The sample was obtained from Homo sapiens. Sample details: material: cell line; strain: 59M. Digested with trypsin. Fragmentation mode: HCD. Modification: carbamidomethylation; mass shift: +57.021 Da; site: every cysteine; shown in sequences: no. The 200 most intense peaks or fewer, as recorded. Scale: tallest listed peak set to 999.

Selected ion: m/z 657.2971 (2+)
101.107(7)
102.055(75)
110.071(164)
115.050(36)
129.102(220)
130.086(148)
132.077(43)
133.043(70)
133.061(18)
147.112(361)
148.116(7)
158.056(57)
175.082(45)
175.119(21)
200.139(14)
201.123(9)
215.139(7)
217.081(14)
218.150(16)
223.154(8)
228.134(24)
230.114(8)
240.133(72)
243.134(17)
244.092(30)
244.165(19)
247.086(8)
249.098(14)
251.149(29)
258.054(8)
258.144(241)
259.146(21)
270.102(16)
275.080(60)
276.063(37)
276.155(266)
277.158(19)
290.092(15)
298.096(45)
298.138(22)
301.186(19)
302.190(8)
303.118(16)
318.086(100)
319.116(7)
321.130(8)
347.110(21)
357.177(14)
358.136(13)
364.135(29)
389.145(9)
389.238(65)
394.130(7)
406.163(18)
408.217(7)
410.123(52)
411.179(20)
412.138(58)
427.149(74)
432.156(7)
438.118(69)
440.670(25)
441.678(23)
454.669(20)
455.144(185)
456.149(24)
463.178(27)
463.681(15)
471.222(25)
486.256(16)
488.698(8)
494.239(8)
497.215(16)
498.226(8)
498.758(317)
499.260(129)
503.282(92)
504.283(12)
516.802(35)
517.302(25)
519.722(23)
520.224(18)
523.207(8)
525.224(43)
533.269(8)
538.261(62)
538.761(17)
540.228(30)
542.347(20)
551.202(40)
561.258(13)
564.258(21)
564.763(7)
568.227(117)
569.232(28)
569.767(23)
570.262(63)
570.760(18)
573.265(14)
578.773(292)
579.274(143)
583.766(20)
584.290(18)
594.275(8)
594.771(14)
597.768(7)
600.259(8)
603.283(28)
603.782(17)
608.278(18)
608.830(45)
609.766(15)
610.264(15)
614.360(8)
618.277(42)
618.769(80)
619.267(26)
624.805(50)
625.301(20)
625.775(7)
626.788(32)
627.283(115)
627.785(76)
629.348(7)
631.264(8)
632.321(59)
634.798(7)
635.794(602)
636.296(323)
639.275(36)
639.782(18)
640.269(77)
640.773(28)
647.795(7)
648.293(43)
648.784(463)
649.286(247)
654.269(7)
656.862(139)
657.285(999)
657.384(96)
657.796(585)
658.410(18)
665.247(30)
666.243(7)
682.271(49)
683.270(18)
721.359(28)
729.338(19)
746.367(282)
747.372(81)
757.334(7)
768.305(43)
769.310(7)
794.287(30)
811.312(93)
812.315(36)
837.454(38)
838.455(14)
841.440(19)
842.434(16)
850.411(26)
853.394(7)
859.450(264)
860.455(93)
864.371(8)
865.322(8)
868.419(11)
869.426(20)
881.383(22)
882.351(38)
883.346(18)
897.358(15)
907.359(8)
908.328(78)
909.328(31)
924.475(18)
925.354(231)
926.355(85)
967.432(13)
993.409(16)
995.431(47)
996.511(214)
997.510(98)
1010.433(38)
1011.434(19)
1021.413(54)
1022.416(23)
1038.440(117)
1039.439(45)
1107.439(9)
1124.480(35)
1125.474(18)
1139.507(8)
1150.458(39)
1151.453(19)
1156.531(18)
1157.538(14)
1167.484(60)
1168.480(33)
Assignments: y1 147.112 | y2 276.155 | y3 389.238 | y4 503.282 | y5 632.321 | y6 746.367 | y7 859.450 | y8 996.511 | y8 2+ 498.758 | y9 1156.531 | y9 2+ 578.773 | b1 158.056 | b2 318.086 | b3 455.144 | b4 568.227 | b5 682.271 | b6 811.312 | b6 2+ 406.163 | b7 925.354 | b7 2+ 463.178 | b8 1038.440 | b8 2+ 519.722 | b9 1167.484 | y1-H2O 129.102 | y1-NH3 130.086 | y2-H2O 258.144 | y4-NH3 486.256 | y6-NH3 729.338 | y7-H2O 841.440 | y9-NH3 1139.507 | y9-H2O 2+ 569.767 | y9-NH3 2+ 570.262 | b3-NH3 438.118 | b4-NH3 551.202 | b5-NH3 665.247 | b6-NH3 794.287 | b7-NH3 908.328 | b7-NH3 2+ 454.669 | b8-NH3 1021.413 | b9-NH3 1150.458 | a2 290.092 | a3 427.149 | a7 897.358 | parent-H2O 2+ 648.293 | parent-NH3 2+ 648.784 | int LN-CO 200.139 | int IE-CO 215.139 | int HL-CO 223.154 | int LN 228.134 | int IE 243.134 | int NE 244.092 | int HL 251.149 | int CH-CO 270.102 | int CH 298.096 | int LNE 357.177 | int NEN 358.136 | int CHL 411.179 | int LNEN 471.222 | int CHLN 525.224 | imm. K 101.107 | imm. E 102.055 | imm. H 110.071 | imm. C(cam) 133.043 | y1 isotope 148.116 | y2-H2O isotope 259.146 | y2 isotope 277.158 | b3 isotope 456.149 | b7 2+ isotope 463.681 | y8 2+ isotope 499.260 | y4 isotope 504.283 | b8 2+ isotope 520.224 | b4 isotope 569.232 | y9-NH3 2+ isotope 570.760 | y9 2+ isotope 579.274 | parent-NH3 2+ isotope 649.286 | b5 isotope 683.270 | y6 isotope 747.372 | b6 isotope 812.315 | y7 isotope 860.455 | b7-NH3 isotope 909.328 | b7 isotope 926.355 | y8 isotope 997.510 | b8-NH3 isotope 1022.416 | b8 isotope 1039.439 | b9-NH3 isotope 1151.453 | y9 isotope 1157.538 | b9 isotope 1168.480
Candidate sequences:
  (+43.01)-NCHLNENIEK [very strong, 99%]
Modifications: carbamylation on the N-terminus | Chemical formula: C52H84N18O20S | Theoretical neutral mass: 1312.5830 Da | Mass error: -2.5 ppm | Share of listed intensity explained: 57% | Neutral mass: 1312.580 Da | Order not fixed by the main ion series: none